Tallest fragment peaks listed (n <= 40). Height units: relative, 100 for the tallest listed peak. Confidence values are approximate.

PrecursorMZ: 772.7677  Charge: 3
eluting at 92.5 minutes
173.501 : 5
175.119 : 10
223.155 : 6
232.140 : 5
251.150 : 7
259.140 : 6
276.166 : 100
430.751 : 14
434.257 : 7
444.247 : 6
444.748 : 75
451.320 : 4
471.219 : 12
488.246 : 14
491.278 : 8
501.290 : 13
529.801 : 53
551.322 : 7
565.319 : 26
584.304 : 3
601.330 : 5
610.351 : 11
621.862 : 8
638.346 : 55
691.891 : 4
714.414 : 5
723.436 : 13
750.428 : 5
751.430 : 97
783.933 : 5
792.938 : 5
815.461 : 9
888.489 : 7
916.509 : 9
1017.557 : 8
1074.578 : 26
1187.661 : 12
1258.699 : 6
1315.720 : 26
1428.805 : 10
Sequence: (tmtpro)-EGFLHLGALGTTTLLPDTR (confidence 99%)
Molecular formula: C98[13C]7H171N25[15N]2O31
Mass error: +0.1 ppm
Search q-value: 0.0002
From protein: Polypeptide N-acetylgalactosaminyltransferase (Galnt17, A0A9K3Y768)
Neutral mass: 2315.281 Da
Fragment annotation: y1 175.119 | y2 276.166 | y4 488.246 | y5 601.330 | y6 714.414 | y7 815.461 | y8 916.509 | y9 1017.557 | y10 1074.578 | y11 1187.661 | y12 1258.699 | y13 1315.720 | y14 1428.805 | b1 434.257 | b2 491.278 | b3 638.346 | b4 751.430 | b5 888.489 | b5++ 444.748 | b6++ 501.290 | b7++ 529.801 | b8++ 565.319 | b9++ 621.862 | y2-NH3 259.140 | y4-NH3 471.219 | y5-NH3 584.304 | b11-H2O++ 691.891 | b13-H2O++ 792.938 | a3 610.351 | a4 723.436 | internal LH-CO 223.155 | internal LH 251.150

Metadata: Taxonomy: Rattus norvegicus. Enzyme used for proteolysis: trypsin. Fragmentation by HCD; spectra measured on Orbitrap Fusion.